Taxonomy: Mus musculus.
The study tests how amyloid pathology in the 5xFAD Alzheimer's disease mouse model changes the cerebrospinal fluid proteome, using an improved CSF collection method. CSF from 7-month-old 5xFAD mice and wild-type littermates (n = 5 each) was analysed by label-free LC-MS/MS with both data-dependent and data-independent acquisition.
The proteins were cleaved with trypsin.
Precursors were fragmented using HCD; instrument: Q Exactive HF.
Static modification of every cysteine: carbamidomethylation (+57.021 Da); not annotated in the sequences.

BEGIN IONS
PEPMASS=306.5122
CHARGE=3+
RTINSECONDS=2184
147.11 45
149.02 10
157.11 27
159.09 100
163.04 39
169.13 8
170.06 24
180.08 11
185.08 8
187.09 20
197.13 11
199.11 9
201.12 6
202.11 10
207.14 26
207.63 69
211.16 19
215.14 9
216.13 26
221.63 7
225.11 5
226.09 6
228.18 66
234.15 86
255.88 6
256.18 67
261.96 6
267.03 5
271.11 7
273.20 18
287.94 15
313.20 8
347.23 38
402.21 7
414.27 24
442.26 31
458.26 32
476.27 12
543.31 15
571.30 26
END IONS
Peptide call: RVWELSK [very strong, 99%]
Mods: none | Chemical formula: C42H68N12O11 | Mass error: +1.9 ppm | Explained intensity: 60% | Bond coverage: 5 of 6 | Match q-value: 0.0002 | Precursor neutral mass: 916.515 Da | Residues the ladder does not order: R1-V2
Peaks accounted for: y1 at 147.11, imm(W) at 159.09, internal LS at 201.12, y2-H2O at 216.13, b3(2+) at 221.63, a2 at 228.18, y2 at 234.15, b2 at 256.18, y3 at 347.23, a3 at 414.27, b3 at 442.26, y4-H2O at 458.26, y4 at 476.27, a4 at 543.31, b4 at 571.30